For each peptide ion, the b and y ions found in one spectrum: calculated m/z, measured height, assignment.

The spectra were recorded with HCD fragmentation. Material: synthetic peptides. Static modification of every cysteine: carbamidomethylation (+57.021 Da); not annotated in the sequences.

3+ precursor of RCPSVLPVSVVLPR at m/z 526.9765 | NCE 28
175.119 (2) <y1>
251.116 (2) <b4^2+>
272.172 (6) <y2>
300.650 (2) <b5^2+>
357.192 (15) <b6^2+>
385.256 (14) <y3>
405.718 (17) <b7^2+>
433.777 (48) <y8^2+>
455.252 (3) <b8^2+>
484.324 (38) <y4>
498.768 (3) <b9^2+>
501.224 (4) <b4>
583.393 (15) <y5>
597.837 (1) <b11^2+>
600.292 (64) <b5>
670.425 (71) <y6>
713.376 (100) <b6>
769.493 (14) <y7>
866.546 (47) <y8>
909.497 (5) <b8>
996.530 (3) <b9>
1095.598 (1) <b10>

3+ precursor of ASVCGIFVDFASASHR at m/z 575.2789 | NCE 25
159.076 (11) <b2>
175.119 (2) <y1>
258.145 (3) <b3>
279.143 (2) <y5^2+>
312.178 (2) <y2>
314.662 (3) <y6^2+>
388.196 (4) <y7^2+>
399.210 (6) <y3>
418.175 (4) <b4>
445.709 (4) <y8^2+>
470.247 (5) <y4>
495.244 (5) <y9^2+>
557.279 (18) <y5>
568.778 (20) <y10^2+>
588.281 (3) <b6>
625.320 (6) <y11^2+>
628.316 (12) <y6>
653.831 (56) <y12^2+>
733.846 (100) <y13^2+>
735.349 (2) <b7>
775.385 (8) <y7>
783.380 (29) <y14^2+>
826.896 (6) <y15^2+>
890.411 (17) <y8>
949.445 (5) <b9>
989.480 (8) <y9>
1136.548 (10) <y10>

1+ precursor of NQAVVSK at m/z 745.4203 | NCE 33
147.113 (3) <y1>
234.145 (13) <y2>
243.109 (71) <b2>
314.146 (100) <b3>
333.213 (22) <y3>
413.214 (66) <b4>
432.282 (17) <y4>
503.319 (16) <y5>
512.283 (11) <b5>
599.315 (2) <b6>
631.377 (2) <y6>

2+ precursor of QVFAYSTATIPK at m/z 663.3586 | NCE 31
147.113 (9) <y1>
228.134 (33) <b2>
244.166 (100) <y2>
357.250 (10) <y3>
375.203 (12) <b3>
446.240 (5) <b4>
458.297 (6) <y4>
529.334 (6) <y5>
609.303 (2) <b5>
630.382 (11) <y6>
717.414 (39) <y7>
880.477 (40) <y8>
951.515 (33) <y9>
1098.583 (48) <y10>
1197.651 (2) <y11>

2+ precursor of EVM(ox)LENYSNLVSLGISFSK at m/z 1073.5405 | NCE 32
229.118 (12) <b2>
234.145 (31) <y2>
376.154 (55) <b3>
381.213 (28) <y3>
468.245 (83) <y4>
489.238 (9) <b4>
581.329 (14) <y5>
618.280 (8) <b5>
638.351 (80) <y6>
751.435 (34) <y7>
838.467 (100) <y8>
895.387 (9) <b7>
937.535 (46) <y9>
1050.619 (12) <y10>
1164.662 (14) <y11>
1251.694 (57) <y12>
1414.758 (32) <y13>
1528.801 (34) <y14>
1657.843 (11) <y15>

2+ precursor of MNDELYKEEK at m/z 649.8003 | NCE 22
147.113 (32) <y1>
246.091 (46) <b2>
276.155 (100) <y2>
361.118 (33) <b3>
405.198 (23) <y3>
490.160 (24) <b4>
527.259 (32) <y8^2+>
533.293 (27) <y4>
576.747 (4) <b9^2+>
584.280 (76) <y9^2+>
603.244 (21) <b5>
696.356 (54) <y5>
766.308 (10) <b6>
809.440 (44) <y6>
938.483 (30) <y7>
1023.445 (83) <b8>
1053.510 (73) <y8>
1152.488 (32) <b9>
1167.553 (29) <y9>